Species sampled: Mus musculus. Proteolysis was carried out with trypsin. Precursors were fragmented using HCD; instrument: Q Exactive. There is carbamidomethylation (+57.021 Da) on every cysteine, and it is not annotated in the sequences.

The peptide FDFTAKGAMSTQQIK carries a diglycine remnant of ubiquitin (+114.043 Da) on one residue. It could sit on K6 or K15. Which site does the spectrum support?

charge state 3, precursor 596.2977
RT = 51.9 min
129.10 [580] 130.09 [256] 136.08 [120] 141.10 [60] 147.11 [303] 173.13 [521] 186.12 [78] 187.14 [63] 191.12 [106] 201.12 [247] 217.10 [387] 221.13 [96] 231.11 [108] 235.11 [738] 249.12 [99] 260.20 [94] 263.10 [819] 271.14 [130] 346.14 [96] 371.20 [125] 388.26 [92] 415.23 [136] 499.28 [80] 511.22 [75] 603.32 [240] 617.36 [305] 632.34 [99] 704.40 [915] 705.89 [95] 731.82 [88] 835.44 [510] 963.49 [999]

The modification is located at K6, i.e. FDFTAK[GG]GAMSTQQIK. The site that agrees with y6 at 704.40, y7 at 835.44 and y9 at 963.49 is K6 and not K15.

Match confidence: 99%
Fragment annotation:
mz,ion
147.11,y1
260.20,y2
388.26,y3
617.36,y5
704.40,y6
835.44,y7
963.49,y9
603.32,y10++
263.10,b2
511.22,b4
129.10,y1-H2O
130.09,y1-NH3
499.28,y4-NH3
235.11,a2
221.13,internal-FT-CO
231.11,internal-FT-H2O
249.12,internal-FT
371.20,internal-AK[GG]G
415.23,internal-TAK[GG]